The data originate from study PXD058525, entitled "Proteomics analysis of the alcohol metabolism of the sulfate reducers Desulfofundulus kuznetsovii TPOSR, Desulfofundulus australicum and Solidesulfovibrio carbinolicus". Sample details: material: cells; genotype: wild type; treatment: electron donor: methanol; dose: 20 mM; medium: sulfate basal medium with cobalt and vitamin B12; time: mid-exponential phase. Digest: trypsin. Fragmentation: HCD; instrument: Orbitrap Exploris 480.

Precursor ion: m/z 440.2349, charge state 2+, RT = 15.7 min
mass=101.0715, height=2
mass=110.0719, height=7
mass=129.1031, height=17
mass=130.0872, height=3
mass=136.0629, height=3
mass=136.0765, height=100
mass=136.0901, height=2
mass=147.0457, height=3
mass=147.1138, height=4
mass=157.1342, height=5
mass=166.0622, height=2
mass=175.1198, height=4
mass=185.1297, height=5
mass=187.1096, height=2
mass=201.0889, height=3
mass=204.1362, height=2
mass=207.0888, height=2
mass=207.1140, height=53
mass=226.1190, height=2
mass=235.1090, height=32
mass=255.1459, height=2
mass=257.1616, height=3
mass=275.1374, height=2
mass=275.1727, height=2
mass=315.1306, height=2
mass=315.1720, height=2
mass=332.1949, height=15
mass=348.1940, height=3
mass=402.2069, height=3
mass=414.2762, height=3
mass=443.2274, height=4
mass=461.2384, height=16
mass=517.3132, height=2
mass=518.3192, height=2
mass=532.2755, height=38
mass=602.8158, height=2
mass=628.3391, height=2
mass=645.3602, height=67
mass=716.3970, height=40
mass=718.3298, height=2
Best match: YALAEGQK
P(correct): 0.99
Modifications: none; Explained intensity: 90%; Measured neutral mass: 878.455 Da; Specificity: one end was not made by the enzyme; Order not shown by the fragments: none
Fragment matches: immonium Q = 101.07, y1-H2O = 129.10, y1-NH3 = 130.09, immonium Y = 136.08, y1 = 147.11, int. AL-CO = 157.13, int. AL = 185.13, int. AE = 201.09, a2 = 207.11, b2 = 235.11, y2-H2O = 257.16, y2 = 275.17, int. EGQ = 315.13, y3-NH3 = 315.17, y3 = 332.19, b3 = 348.19, y4-H2O = 443.23, y4 = 461.24, y5 = 532.28, y6-NH3 = 628.34, y6 = 645.36, y7 = 716.40